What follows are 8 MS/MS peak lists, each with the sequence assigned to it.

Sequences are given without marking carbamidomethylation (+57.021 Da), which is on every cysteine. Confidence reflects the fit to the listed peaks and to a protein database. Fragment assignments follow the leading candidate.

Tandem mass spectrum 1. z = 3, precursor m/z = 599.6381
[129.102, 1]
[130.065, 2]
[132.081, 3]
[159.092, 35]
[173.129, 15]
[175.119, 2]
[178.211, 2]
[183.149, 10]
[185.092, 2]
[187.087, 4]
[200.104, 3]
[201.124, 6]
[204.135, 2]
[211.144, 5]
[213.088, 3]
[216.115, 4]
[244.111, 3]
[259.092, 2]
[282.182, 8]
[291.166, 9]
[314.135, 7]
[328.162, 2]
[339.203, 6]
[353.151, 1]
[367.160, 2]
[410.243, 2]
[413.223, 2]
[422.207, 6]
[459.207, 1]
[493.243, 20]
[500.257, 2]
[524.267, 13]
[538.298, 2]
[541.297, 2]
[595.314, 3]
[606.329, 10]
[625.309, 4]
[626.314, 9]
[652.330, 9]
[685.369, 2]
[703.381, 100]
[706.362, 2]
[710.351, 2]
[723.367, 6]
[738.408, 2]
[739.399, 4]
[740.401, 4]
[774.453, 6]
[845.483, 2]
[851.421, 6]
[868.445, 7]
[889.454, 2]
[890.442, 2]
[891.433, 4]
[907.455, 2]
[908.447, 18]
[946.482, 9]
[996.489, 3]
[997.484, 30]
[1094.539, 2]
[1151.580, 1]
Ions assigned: y2 +GK at 204.14, y3 +S at 291.17, y4 +M at 422.21, y5 +A at 493.24, y6 +I at 606.33, y7 +P at 703.38, y8 +W at 889.45, y9 +G at 946.48, b2 +DP at 213.09, b3 +T at 314.14, b5 +PI at 524.27, b6 +Q at 652.33, b7 +A at 723.37, b8 +Q at 851.42, b9 +G at 908.45, y1-H2O at 129.10, y7-H2O at 685.37, b9-H2O at 890.44, a2 at 185.09, int PI-CO at 183.15, int QA at 200.10, int PI at 211.14, int PIA at 282.18, int QAQ at 328.16, int PIQ at 339.20, int PIAM at 413.22, int PIAMS at 500.26, int PIQAQ at 538.30, imm. W at 159.09
Match: DPTPIQAQGWPIAMSGK, 0.99
Modified residues: none
Calculated mass: 1795.8927 Da
Share of listed intensity explained: 69%

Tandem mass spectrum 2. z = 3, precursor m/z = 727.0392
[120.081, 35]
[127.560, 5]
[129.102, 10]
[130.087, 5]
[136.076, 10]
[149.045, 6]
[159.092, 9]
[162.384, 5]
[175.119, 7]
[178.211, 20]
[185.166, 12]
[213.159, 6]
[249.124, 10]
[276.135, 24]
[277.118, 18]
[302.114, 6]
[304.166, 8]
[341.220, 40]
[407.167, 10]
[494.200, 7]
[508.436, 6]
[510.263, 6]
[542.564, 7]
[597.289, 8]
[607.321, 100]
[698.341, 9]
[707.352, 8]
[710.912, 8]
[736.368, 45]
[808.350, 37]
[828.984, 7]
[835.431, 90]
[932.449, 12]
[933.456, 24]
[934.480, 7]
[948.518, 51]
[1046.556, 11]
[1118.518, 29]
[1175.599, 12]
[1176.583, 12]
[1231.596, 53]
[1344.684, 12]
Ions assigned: y1 +R at 175.12, y4 +YTA at 510.26, y5 +P at 607.32, y5 2+ at 304.17, y6 +E at 736.37, y7 +V at 835.43, y8 +L at 948.52, b10 at 1118.52, b11 +L at 1231.60, b12 +L at 1344.68, int LV-CO at 185.17, int LV at 213.16, int WD at 302.11, imm. Y at 136.08, imm. W at 159.09
Match: KLSESWDNTGLLVEPYTAR, 0.90
Modified residues: none
Calculated mass: 2178.0957 Da
Share of listed intensity explained: 55%
From protein: NIF3-like protein 1 (LOC113504423, A0A7E5WP16)
Protein positions: 134-152
Organism: Trichoplusia ni

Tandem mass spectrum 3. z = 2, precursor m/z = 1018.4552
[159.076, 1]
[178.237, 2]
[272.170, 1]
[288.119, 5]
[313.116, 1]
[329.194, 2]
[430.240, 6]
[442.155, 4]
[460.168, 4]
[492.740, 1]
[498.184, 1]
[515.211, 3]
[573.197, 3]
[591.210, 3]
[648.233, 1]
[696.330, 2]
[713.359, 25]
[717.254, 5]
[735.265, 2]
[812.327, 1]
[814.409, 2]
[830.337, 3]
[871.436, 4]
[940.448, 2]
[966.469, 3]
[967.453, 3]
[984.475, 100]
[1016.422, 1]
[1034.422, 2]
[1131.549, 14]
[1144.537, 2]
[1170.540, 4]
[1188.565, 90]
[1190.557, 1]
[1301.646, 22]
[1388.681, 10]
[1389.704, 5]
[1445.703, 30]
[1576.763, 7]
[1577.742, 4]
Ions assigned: y2 +PR at 272.17, y3 +G at 329.19, y4 +T at 430.24, y7 +PGE at 713.36, y8 +T at 814.41, y9 +G at 871.44, y10 +P[+15.9949] at 984.48, y10 2+ at 492.74, y11 +F at 1131.55, y12 +G at 1188.57, y13 +I at 1301.65, y14 +S at 1388.68, y15 +G at 1445.70, y16 +M at 1576.76, b5 at 460.17, b6 +M at 591.21, b7 +G at 648.23, b8 +S at 735.27, y7-NH3 at 696.33, y10-H2O at 966.47, y10-NH3 at 967.45, y12-H2O at 1170.54, b4-H2O at 313.12, b5-H2O at 442.16, b6-H2O at 573.20, b8-H2O at 717.25, b9-H2O at 830.34, b11-H2O at 1034.42, int TG at 159.08, int TGE at 288.12
Match: GDTGEMGSIGFP[+15.9949]GTPGETGPR, 0.99
Modified residues: oxidation on P12
Calculated mass: 2034.8953 Da
Share of listed intensity explained: 94%
From protein: Collagen alpha-1(IV) chain (LOC113501210, A0A7E5WBL6)
Protein positions: 870-890
Organism: Trichoplusia ni

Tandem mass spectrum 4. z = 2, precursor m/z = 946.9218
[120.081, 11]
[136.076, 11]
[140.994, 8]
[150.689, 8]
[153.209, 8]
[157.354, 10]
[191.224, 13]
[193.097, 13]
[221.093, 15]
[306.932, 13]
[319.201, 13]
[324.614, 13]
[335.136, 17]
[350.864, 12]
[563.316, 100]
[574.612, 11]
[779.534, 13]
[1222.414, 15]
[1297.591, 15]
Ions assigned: y3 +ATK at 319.20, y5 +PF at 563.32, y11 at 1297.59, b2 +GY at 221.09, b3 +N at 335.14, a2 at 193.10, imm. F at 120.08, imm. Y at 136.08
Match: GYNFNFDEIDDPFATK, 0.90
Modified residues: none
Calculated mass: 1891.8265 Da
Share of listed intensity explained: 61%

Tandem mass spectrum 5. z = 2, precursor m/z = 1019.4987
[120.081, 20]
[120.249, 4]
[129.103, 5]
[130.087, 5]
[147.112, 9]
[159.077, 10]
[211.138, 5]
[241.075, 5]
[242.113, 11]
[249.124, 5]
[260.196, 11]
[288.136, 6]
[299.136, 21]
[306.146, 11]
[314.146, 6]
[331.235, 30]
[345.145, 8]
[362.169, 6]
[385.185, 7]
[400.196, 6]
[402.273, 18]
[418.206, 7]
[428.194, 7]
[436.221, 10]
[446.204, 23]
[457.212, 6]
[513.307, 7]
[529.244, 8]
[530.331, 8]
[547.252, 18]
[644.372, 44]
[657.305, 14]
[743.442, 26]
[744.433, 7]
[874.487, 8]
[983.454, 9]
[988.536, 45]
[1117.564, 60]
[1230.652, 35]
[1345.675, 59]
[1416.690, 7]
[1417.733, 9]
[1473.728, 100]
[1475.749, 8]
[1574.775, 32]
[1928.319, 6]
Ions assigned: y1 +K at 147.11, y2 +L at 260.20, y3 +A at 331.24, y4 +A at 402.27, y5 +Q at 530.33, y6 +N at 644.37, y7 +V at 743.44, y8 +M at 874.49, y9 +N at 988.54, y10 +E at 1117.56, y11 +L at 1230.65, y12 +D at 1345.68, y13 +A at 1416.69, y14 +G at 1473.73, y15 +T at 1574.78, b2 +GT at 159.08, y1-H2O at 129.10, y1-NH3 at 130.09, y5-NH3 at 513.31, b3-H2O at 242.11, b4-H2O at 299.14, b5-H2O at 446.20, b6-H2O at 547.25, int FT at 249.12, int TGF-H2O at 288.14, int TGF at 306.15, int NQA at 314.15, int NQAA at 385.19, imm. F at 120.08
Match: GTTGFTGADLENMVNQAALK, 0.99
Modified residues: none
Calculated mass: 2036.9837 Da
Share of listed intensity explained: 84%

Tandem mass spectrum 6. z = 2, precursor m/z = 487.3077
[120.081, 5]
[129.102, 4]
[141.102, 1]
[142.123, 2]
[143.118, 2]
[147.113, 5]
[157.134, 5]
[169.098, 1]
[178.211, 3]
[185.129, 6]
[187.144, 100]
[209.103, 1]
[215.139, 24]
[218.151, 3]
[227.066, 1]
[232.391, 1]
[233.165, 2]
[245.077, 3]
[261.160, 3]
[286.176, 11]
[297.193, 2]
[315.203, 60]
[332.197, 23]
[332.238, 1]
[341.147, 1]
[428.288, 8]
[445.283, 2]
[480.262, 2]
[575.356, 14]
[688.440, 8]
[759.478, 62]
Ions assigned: y1 +K at 147.11, y2 +A at 218.15, y3 +P at 315.20, y4 +L at 428.29, y5 +F at 575.36, y6 +I at 688.44, y7 +A at 759.48, b2 +TI at 215.14, b3 +A at 286.18, y1-H2O at 129.10, y3-H2O at 297.19, a2 at 187.14, int PA-CO at 141.10, int IA-CO at 157.13, int PA at 169.10, int IA at 185.13, int IF-CO at 233.17, int IF at 261.16, int AIF at 332.20, int IAIF at 445.28, imm. F at 120.08
Match: TIAIFLPAK, 0.99
Modified residues: none
Calculated mass: 972.6008 Da
Share of listed intensity explained: 95%
From protein: UDP-xylose and UDP-N-acetylglucosamine transporter (LOC113498831, A0A7E5W2C5)
Protein positions: 323-331
Organism: Trichoplusia ni

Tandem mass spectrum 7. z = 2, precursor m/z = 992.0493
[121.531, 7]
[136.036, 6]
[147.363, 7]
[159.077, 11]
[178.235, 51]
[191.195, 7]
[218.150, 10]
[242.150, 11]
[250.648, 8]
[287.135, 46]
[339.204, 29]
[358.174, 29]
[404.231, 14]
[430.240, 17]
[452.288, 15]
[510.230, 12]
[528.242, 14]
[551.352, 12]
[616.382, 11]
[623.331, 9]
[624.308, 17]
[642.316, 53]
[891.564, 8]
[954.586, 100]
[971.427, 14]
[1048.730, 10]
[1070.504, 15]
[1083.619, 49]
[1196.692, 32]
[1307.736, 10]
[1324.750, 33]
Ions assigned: y2 +AK at 218.15, y3 +W at 404.23, y5 +LV at 616.38, y8 +PLQ at 954.59, y9 +E at 1083.62, y10 +L at 1196.69, y11 +Q at 1324.75, b2 +SA at 159.08, b3 +Q at 287.14, b4 +A at 358.17, y11-NH3 at 1307.74, b6-H2O at 528.24, b7-NH3 at 642.32, int LQ at 242.15, int PLQ at 339.20, int PLQL at 452.29, int PLQLV at 551.35
Match: SAQASTLQLEPLQLVWAK, 0.99
Modified residues: none
Calculated mass: 1982.0837 Da
Share of listed intensity explained: 72%
From protein: Bromodomain-containing protein 1 (LOC113503139, A0A7E5WJ92)
Protein positions: 1124-1141
Organism: Trichoplusia ni

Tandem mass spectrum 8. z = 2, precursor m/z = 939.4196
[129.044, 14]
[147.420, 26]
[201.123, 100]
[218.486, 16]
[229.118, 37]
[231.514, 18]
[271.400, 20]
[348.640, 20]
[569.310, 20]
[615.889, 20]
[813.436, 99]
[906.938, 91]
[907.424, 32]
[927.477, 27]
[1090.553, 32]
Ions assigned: y4 at 569.31, y6 +PF at 813.44, y7 +N at 927.48, y8 +Y at 1090.55, b2 +DI at 229.12, a2 at 201.12
Match: DIEADEDYNPFEHRK, 0.90
Modified residues: none
Calculated mass: 1876.8228 Da
Share of listed intensity explained: 55%

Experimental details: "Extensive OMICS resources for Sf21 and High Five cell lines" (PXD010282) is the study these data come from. Organisms in this study: Spodoptera frugiperda and Trichoplusia ni. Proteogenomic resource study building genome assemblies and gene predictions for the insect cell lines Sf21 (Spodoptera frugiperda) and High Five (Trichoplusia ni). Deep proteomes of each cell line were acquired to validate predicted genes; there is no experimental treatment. Digestion of the proteins employed trypsin. Fragment peaks have been charge-reduced to 1+ wherever their charge could be determined.